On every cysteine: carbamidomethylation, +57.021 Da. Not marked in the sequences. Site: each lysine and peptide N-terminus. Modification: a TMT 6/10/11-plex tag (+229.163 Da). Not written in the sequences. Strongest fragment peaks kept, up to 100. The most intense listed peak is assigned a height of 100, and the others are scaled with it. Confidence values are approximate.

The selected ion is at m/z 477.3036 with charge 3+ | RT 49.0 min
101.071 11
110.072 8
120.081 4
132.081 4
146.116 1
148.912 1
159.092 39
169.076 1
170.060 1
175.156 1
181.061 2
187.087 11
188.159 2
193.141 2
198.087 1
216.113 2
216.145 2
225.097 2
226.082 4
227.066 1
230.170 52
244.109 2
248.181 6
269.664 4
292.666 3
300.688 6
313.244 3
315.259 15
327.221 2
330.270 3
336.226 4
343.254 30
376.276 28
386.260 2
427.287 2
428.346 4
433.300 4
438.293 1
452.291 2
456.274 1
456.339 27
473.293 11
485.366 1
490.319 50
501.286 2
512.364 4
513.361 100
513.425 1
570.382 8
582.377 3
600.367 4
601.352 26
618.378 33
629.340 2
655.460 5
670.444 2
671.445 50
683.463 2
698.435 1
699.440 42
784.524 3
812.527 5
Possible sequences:
1. LLGWIQNK, 0.99
Modified residues: only the fixed ones
Formula: C62[13C]8H114N14[15N]2O15
Calculated monoisotopic mass: 1428.8859 Da
Error: +2.2 ppm
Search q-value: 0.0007
Neutral mass: 1428.889 Da
Order taken from the database: none
Annotated peaks: imm. Q (101.071) | imm. W (159.092) | internal GW-CO (216.113) | intact tag (230.170) | internal GW (244.109) | a1 (315.259) | b1 (343.254) | y1 (376.276) | a2 (428.346) | b2 (456.339) | y2-NH3 (473.293) | a3 (485.366) | y2 (490.319) | b3 (513.361) | y3-H2O (600.367) | y3-NH3 (601.352) | y3 (618.378) | a4 (671.445) | b4 (699.440) | b5 (812.527)

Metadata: The material is from Homo sapiens. Recorded for this sample: run type: fraction series; material: synovial tissue; mixed groups: rheumatoid arthritis pools and osteoarthritis pools; extract: high pH reversed-phase peptide fraction. The digestion used trypsin. Instrument: Q Exactive (fragmentation by HCD).